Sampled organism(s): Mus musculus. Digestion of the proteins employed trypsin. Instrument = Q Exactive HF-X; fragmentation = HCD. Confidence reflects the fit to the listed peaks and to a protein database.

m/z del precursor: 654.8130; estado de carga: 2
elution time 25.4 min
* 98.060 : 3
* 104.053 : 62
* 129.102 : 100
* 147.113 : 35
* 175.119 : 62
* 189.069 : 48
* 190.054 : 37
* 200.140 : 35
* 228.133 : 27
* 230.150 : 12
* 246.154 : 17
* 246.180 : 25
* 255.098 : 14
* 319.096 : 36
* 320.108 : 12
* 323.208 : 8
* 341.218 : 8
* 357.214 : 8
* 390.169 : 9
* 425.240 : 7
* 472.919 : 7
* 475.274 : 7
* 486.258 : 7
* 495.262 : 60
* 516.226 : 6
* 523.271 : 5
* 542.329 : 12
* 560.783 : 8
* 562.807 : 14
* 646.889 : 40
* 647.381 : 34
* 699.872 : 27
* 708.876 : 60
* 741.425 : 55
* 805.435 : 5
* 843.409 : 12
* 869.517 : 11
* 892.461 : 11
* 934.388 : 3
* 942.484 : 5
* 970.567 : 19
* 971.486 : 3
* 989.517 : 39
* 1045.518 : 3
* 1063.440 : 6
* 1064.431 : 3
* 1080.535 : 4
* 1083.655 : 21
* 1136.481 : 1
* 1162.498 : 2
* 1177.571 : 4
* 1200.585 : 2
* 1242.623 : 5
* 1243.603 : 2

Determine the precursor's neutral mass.
Result 1307.611 Da; calc: (m/z − 1.00728) × 2.

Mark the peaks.
Imm-M at 104.053; y1-H2O at 129.102; y1 at 147.113; b2 at 189.069; y2 at 246.180; b3 at 320.108; y3-H2O at 357.214; y9-H2O^2+ at 486.258; y9^2+ at 495.262; int PSGHH at 516.226; y10^2+ at 560.783; y7 at 805.435; y8 at 892.461; b9 at 934.388; y9 at 989.517; b10 at 1063.440; b11 at 1162.498; y11 at 1177.571

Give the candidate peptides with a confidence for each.
  MGMPSGHHVEVK	confident

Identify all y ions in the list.
y1, y2, y7, y8, y9, y10 and y11.